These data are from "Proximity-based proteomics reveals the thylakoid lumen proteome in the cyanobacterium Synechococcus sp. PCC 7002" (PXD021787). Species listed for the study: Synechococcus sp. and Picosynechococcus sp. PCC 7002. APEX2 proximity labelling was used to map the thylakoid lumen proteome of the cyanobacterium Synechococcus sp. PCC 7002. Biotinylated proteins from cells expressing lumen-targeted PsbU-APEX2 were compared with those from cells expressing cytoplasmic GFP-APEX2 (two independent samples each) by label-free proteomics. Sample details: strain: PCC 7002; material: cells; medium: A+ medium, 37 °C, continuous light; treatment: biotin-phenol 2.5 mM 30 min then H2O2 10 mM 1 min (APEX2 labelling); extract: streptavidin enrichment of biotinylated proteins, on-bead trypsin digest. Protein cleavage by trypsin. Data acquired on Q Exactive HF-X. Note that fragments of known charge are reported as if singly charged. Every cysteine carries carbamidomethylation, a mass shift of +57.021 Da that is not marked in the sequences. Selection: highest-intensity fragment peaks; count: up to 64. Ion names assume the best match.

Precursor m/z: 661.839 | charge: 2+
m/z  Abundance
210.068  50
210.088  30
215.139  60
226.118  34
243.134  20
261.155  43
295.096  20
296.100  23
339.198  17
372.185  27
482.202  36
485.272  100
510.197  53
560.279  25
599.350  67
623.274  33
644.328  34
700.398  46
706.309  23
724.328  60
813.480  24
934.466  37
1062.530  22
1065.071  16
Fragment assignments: 215.139 is internal LT | 261.155 is y2 | 372.185 is y3-NH3 | 482.202 is a5 | 485.272 is y4-NH3 | 510.197 is b5 | 599.350 is y5 | 623.274 is b6 | 700.398 is y6 | 706.309 is b7-H2O | 724.328 is b7 | 813.480 is y7 | 934.466 is b9 | 1062.530 is b10
Sequence: DAEGHLTPLQNK 0.90
Formula: C56H91N17O20
Intensity explained: 70%
Backbone bonds with an ion: 5 of 11
From protein: Alanine--tRNA ligase (alaS, B1XP68)
Residues: 211-222
Measured neutral mass: 1321.663 Da